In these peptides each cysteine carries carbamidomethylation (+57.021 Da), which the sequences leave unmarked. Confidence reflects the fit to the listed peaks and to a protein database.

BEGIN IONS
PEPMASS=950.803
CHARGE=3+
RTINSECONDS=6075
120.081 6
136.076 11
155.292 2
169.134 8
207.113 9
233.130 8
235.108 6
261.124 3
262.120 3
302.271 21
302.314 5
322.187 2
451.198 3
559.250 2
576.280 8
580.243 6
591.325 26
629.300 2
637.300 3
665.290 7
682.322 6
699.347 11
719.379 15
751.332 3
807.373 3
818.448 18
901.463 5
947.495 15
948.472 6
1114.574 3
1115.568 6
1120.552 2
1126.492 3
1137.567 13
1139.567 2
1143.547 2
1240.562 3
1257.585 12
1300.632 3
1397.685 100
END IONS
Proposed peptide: AYYNGISLFNNPVPYW[Trp->Kynurenin]EVQPATFR
Conf.: 0.90
Modifications: oxidation to kynurenine on W16
Theoretical neutral mass: 2849.3813 Da
Taxon: Homo sapiens
Observed mass: 2849.387 Da
Residues whose order the peaks leave open: A1-Y2, Y3-I6, S7-N10, P12-V13, P20-T22, F23-R24
Peak identities:
  120.08 Imm-F
  136.08 Imm-Y
  207.11 a2
  233.13 int PY-CO
  235.11 b2
  261.12 int PY
  262.12 int FN
  322.19 y2
  451.20 int PYW[Trp->Kynurenin]
  580.24 int PYW[Trp->Kynurenin]E
  591.33 y5
  665.29 b6-NH3
  682.32 b6
  699.35 y11++
  719.38 y6
  818.45 y7
  947.50 y8
  1120.55 y9-NH3
  1137.57 y9
  1143.55 b10
  1240.56 b11-NH3
  1257.59 b11
  1300.63 y10
  1397.69 y11

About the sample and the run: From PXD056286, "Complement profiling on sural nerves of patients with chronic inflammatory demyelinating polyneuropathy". Organism of origin: Homo sapiens. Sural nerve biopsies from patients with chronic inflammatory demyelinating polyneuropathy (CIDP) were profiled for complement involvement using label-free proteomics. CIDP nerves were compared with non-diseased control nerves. Recorded for this sample: material: sural nerve. Proteolysis was carried out with trypsin. Fragment spectra were generated by HCD and measured on Q Exactive HF.